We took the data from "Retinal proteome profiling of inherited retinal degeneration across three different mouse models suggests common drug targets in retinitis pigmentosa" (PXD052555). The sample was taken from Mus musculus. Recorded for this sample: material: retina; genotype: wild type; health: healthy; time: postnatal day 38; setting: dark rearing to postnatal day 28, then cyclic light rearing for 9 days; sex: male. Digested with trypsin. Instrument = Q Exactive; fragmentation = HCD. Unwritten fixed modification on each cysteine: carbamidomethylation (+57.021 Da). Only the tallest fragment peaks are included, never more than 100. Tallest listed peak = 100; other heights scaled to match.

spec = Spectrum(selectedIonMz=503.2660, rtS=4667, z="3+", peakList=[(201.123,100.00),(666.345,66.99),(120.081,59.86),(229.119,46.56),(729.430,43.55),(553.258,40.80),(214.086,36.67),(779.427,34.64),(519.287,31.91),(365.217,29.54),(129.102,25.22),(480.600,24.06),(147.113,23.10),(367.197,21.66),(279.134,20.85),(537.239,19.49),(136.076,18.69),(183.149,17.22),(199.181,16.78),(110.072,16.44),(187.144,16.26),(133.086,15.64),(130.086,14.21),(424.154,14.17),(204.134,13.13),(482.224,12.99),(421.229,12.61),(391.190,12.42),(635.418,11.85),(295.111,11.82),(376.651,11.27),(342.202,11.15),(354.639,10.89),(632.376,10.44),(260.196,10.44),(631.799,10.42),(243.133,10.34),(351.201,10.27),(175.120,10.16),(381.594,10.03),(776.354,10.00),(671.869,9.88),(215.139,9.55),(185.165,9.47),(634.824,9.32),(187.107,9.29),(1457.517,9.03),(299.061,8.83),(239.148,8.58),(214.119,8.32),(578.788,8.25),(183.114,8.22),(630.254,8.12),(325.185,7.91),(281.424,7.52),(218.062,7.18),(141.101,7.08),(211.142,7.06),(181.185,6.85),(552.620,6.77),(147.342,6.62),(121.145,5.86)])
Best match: FM[+15.9949]ELLEPLSERK - very high, 99%
Molecular formula: C67H110N16O21S
Mass error: +0.6 ppm
Share of listed intensity explained: 27%
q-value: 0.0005
Protein: Spectrin beta chain, non-erythrocytic 1 (Sptbn1, Q62261)
Location: 1467-1478
Neutral mass: 1506.776 Da
Fragment matches: 120.081 -> F immonium, 129.102 -> y1-H2O, 130.086 -> y1-NH3, 147.113 -> y1, 295.111 -> b2, 365.217 -> y6^2, 421.229 -> y7-NH3^2, 424.154 -> b3, 519.287 -> y4, 537.239 -> b4, 632.376 -> y5, 729.430 -> y6